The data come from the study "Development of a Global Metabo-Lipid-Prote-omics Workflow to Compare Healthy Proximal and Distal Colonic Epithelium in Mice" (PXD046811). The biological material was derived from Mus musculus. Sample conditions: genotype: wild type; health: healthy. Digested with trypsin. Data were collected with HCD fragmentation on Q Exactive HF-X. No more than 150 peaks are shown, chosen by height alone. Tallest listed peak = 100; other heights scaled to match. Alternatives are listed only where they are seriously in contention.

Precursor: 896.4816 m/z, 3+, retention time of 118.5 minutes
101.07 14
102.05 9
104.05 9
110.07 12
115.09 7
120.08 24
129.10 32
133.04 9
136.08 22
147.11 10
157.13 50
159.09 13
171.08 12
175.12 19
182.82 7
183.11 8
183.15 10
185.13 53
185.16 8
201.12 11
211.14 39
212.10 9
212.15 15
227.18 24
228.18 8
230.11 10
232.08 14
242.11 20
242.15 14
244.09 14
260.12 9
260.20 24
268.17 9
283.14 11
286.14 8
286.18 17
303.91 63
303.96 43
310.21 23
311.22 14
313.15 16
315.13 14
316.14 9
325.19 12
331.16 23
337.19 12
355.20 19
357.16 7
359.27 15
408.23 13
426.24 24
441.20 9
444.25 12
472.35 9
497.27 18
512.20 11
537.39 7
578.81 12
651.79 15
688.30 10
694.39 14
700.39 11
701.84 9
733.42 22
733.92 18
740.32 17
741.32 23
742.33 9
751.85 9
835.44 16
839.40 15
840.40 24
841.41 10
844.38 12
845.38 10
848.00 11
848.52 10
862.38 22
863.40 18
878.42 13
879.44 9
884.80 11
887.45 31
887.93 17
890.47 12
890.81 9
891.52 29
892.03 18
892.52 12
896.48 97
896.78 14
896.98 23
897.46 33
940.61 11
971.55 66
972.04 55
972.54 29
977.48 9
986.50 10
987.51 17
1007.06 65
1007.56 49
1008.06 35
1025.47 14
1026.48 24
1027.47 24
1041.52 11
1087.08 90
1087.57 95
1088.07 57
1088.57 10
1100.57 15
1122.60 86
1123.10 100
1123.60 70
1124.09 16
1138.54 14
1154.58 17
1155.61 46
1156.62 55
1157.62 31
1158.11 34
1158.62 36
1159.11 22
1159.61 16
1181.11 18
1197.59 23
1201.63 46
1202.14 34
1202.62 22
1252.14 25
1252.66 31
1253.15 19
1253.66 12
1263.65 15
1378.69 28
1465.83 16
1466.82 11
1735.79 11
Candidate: ALTSAAC[+57.0215]AC[+57.0215]SALQVEVDRLQALVLK
Probability correct: 0.99
Modifications: carbamidomethylation on C7 and carbamidomethylation on C9; Calculated mass: 2686.4146 Da; Share of listed intensity explained: 40%; Backbone bonds with an ion: 14 of 24; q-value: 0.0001; Neutral mass: 2686.423 Da; Stretches of unproven order: A1-L2, A11-D17, R18-A21
Peak annotations: {"101.07": "immonium Q", "102.05": "immonium E", "129.10": "y1-H2O", "133.04": "immonium C(cam)", "147.11": "y1", "157.13": "a2", "185.13": "b2", "212.10": "SAA-H2O internal", "230.11": "SAA internal", "242.11": "TSA-H2O internal", "260.12": "TSA internal", "260.20": "y2", "268.17": "b3-H2O", "286.18": "b3", "331.16": "TSAA internal", "355.20": "b4-H2O", "359.27": "y3", "426.24": "b5-H2O", "444.25": "b5", "472.35": "y4", "497.27": "b6-H2O", "848.00": "y15++", "890.47": "precursor-H2O+++", "891.52": "y16++", "896.48": "precursor+++", "940.61": "y8", "971.55": "y17++", "1007.06": "y18++", "1007.56": "y18++ isotope", "1008.06": "y18++ 2nd isotope", "1087.08": "y19++", "1122.60": "y20++", "1123.10": "y20++ isotope", "1123.60": "y20++ 2nd isotope", "1124.09": "y20++ 3rd isotope", "1158.11": "y21++", "1201.63": "y22++", "1202.14": "y22++ isotope", "1252.14": "y23++"}